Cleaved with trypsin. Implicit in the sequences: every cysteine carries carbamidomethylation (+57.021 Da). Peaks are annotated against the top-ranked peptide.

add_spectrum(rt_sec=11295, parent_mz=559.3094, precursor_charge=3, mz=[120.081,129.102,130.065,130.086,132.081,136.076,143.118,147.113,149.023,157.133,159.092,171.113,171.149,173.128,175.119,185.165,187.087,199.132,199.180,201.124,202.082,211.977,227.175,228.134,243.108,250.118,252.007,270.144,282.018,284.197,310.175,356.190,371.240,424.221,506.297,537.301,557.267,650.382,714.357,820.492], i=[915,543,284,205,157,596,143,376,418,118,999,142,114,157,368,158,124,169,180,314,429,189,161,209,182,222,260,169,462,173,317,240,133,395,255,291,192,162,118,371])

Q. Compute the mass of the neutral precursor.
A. 1674.906 Da. Working: subtract the proton mass 1.00728 from the m/z, then multiply by 3.

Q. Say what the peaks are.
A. y1-18 (129.102); y1-17 (130.086); imm Y (136.076); y1 (147.113); imm W (159.092); b2 (202.082); internal GLL (284.197); y2 (310.175); internal INQ (356.190); y3 (424.221); y4 (537.301); b5 (557.267); y5 (650.382); y7 (820.492)

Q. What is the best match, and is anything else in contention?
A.
* SNINQLWGLLINYK - confident, 99%

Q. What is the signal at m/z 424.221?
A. m/z: 424.221 | Ion: y3 | Description: the last 3 residues (NYK), charge 1+

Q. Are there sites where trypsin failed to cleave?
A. There are none.

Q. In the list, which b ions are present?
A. b2 and b5.

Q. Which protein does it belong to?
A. EF-hand domain-containing protein (A0A5K4FCA5), residues 179 to 192 (shared; other genes: 1).